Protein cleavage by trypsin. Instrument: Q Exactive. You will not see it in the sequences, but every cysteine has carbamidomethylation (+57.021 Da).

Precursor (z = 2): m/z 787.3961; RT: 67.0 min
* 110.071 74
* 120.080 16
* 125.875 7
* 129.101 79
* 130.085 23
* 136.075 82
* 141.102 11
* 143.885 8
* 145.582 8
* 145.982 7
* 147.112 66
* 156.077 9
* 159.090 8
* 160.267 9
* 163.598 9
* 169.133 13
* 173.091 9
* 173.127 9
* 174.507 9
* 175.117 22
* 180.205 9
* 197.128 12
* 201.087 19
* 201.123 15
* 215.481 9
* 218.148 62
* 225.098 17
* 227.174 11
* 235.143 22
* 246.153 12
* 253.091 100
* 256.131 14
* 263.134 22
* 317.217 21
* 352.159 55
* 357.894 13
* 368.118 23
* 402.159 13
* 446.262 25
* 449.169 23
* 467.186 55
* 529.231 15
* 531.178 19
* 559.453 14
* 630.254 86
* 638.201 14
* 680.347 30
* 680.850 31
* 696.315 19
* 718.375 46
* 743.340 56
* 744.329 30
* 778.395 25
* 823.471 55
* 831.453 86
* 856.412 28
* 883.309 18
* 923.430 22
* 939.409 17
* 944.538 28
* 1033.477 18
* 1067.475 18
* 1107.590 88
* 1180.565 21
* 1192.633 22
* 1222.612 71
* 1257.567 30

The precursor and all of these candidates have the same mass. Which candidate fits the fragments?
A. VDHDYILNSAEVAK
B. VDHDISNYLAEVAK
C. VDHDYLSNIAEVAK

Answer: A, VDHDYILNSAEVAK.

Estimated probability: 99%
What each peak is:
110.071	immonium H
129.101	y1-H2O
130.085	y1-NH3
136.075	immonium Y
147.112	y1
173.091	int(AE-CO)
201.087	int(AE)
201.123	y2-NH3
218.148	y2
225.098	int(DH-CO)
227.174	int(IL)
253.091	int(DH)
317.217	y3
352.159	b3
368.118	int(DHD)
402.159	int(NSAE)
446.262	y4
467.186	b4
531.178	int(DHDY)
630.254	b5
680.347	y12++
680.850	y12++ M+1
718.375	y7
743.340	b6
778.395	precursor-H2O++
831.453	y8
856.412	b7
944.538	y9
1107.590	y10
1222.612	y11
1257.567	b11